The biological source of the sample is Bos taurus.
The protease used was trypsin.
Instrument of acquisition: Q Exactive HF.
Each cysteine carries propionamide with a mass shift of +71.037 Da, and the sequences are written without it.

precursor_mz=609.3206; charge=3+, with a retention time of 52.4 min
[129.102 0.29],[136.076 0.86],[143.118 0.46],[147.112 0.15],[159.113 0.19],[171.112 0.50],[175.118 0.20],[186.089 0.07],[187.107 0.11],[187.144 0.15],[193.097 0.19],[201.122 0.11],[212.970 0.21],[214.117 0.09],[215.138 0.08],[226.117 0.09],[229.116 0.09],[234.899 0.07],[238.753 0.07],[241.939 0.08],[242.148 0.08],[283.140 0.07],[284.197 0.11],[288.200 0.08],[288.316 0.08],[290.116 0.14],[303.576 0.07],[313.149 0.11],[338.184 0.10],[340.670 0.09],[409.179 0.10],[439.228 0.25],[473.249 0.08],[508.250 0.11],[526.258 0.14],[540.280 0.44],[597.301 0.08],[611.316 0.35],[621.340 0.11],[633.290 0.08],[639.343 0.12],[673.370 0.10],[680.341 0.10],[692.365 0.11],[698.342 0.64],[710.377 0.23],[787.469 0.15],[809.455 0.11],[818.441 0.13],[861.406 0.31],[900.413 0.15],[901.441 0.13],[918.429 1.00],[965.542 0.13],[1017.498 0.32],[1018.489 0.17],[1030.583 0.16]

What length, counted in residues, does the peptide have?
A total of 19 residues.

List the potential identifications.
* AVLSGPAGGVVGYSATTYR (0.99)

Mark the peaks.
Y immonium at 136.08, a2 at 143.12, b2 at 171.11, y1 at 175.12, AGG internal at 186.09, LS internal at 201.12, GGV internal at 214.12, GPA internal at 226.12, GPAG internal at 283.14, b3 at 284.20, SGPA internal at 313.15, y2 at 338.18, y6-H2O 2+ at 340.67, y3 at 439.23, y4 at 540.28, y5 at 611.32, y6-H2O at 680.34, b9-H2O at 692.37, y6 at 698.34, b9 at 710.38, b10 at 809.46, y7 at 861.41, y8-H2O at 900.41, y8 at 918.43, b12 at 965.54, y9 at 1017.50